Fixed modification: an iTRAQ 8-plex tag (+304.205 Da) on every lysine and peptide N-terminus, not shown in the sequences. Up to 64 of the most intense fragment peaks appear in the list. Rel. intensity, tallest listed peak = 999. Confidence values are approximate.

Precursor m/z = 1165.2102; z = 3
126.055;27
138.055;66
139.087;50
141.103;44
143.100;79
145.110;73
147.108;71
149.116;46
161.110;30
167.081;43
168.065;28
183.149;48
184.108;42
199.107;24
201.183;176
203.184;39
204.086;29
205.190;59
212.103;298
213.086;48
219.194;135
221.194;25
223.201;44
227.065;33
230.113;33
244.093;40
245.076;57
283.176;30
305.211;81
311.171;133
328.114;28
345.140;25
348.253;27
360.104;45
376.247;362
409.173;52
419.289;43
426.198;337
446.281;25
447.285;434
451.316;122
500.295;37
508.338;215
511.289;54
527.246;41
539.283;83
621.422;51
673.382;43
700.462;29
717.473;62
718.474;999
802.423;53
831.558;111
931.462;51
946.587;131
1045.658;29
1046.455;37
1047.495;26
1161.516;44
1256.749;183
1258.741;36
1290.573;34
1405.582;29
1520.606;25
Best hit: AAPEEEDDEDDEDEDQTPNVDIPLGK
Probability: 99%
Modifications: only the fixed ones; Calculated monoisotopic mass: 3492.6001 Da; Precursor mass error: +2.5 ppm; Matched intensity: 73%; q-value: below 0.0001; From protein: Microtubule-associated protein 1Aa (A0A3Q1ES06); Location: 1131-1156; Species: Acanthochromis polyacanthus; Precursor neutral mass: 3492.609 Da; Order not shown by the fragments: P3-E4, E12-T17, P18-N19
Annotation: int PN-CO = 184.11, int TP = 199.11, int PN = 212.10, int ED-H2O = 227.07, int QT = 230.11, int DQ = 244.09, int ED = 245.08, intact tag = 305.21, int PNV = 311.17, int DQT = 345.14, a1 = 348.25, int EDD = 360.10, b1 = 376.25, a2 = 419.29, int PNVD = 426.20, b2 = 447.29, y1 = 451.32, y2 = 508.34, int PNVDI = 539.28, y3 = 621.42, b4 = 673.38, y4-H2O = 700.46, y4 = 718.47, b5 = 802.42, y5 = 831.56, b6 = 931.46, y6 = 946.59, y7 = 1045.66, b8 = 1161.52, y9 = 1256.75, b9 = 1290.57, b10 = 1405.58, b11 = 1520.61

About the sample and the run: The sample is from Acanthochromis polyacanthus. Sample conditions: material: whole brain; time: juvenile, 5 weeks old; extract: protein, tryptic peptides, SCX fractionated; mixed channels: control and elevated CO2 (short-term, long-term, inter-generational) for sensitive and tolerant parental phenotypes. Proteolysis: trypsin. Which instrument? Q Exactive HF.